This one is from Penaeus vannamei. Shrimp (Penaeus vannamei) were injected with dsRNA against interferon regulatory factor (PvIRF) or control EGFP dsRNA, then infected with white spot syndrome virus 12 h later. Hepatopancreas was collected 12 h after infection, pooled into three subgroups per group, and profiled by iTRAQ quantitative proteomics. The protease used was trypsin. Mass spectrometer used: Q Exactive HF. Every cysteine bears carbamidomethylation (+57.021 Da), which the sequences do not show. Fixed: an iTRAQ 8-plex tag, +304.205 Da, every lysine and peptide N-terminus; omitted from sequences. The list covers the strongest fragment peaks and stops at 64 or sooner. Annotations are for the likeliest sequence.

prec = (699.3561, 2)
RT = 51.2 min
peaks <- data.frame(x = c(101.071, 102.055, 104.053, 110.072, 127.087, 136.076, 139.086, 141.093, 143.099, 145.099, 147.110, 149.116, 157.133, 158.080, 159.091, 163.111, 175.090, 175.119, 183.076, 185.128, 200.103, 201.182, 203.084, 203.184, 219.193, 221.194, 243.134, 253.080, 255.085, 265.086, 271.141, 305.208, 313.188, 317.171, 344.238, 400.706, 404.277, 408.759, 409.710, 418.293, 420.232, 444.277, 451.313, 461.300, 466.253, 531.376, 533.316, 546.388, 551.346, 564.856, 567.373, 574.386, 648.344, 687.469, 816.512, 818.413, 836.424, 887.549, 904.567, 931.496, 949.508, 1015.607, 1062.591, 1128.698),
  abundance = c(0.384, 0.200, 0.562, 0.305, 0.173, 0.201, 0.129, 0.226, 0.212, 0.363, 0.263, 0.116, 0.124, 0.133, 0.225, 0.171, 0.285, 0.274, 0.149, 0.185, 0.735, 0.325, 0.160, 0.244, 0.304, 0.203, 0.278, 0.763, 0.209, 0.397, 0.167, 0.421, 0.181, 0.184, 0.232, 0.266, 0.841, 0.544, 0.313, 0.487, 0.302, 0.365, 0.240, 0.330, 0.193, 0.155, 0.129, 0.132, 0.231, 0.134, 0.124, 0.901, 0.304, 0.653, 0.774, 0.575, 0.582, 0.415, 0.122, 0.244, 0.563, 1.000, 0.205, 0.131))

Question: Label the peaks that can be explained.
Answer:
265.086,y2 +MD
420.232,b1 +D
533.316,b2 +L
648.344,b3 +D
836.424,b5 +ST
949.508,b6 +I
1062.591,b7 +L
818.413,b5-H2O
931.496,b6-H2O
104.053,Imm-M
305.208,intact tag

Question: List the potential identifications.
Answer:
1. DLDSTILAMD 0.99

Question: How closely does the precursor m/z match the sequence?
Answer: From the calculated m/z, 699.3604, an error of -6.2 ppm follows.

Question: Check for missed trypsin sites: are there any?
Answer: No missed cleavages.